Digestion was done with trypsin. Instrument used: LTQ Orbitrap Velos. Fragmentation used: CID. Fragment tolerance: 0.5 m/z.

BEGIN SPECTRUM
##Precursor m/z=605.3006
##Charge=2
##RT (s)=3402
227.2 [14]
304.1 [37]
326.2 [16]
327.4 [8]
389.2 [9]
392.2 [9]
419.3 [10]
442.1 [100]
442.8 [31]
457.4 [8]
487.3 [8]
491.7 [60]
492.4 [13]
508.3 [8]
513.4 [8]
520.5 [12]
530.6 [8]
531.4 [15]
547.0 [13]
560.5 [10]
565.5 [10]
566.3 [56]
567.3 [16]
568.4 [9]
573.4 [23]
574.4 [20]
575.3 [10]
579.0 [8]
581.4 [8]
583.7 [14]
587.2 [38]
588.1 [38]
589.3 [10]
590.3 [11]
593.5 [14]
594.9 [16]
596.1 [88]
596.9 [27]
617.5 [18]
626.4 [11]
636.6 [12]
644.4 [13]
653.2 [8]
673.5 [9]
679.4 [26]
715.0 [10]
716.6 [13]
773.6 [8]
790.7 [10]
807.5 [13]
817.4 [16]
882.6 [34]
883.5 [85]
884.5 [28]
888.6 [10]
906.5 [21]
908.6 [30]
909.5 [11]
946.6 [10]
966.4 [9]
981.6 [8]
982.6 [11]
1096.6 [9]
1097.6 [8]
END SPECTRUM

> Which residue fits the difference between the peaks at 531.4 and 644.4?
Measured gap 113.0 versus residue mass 113.1: a match to leucine or isoleucine (L/I).

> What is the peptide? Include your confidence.
IGMTQIFDER 0.99

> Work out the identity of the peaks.
  596.1 parent-H2O^2
  566.3 y4
  304.1 y2
  908.6 y7
  679.4 y5
  906.5 b8
  567.3 y4 iso1
  531.4 b5
  644.4 b6
  807.5 y6
  520.5 y8^2
  909.5 y7 iso1
  626.4 b6-H2O
  419.3 y3
  888.6 b8-H2O
  1096.6 y9
  513.4 b5-H2O
  1097.6 y9 iso1
  773.6 b7-H2O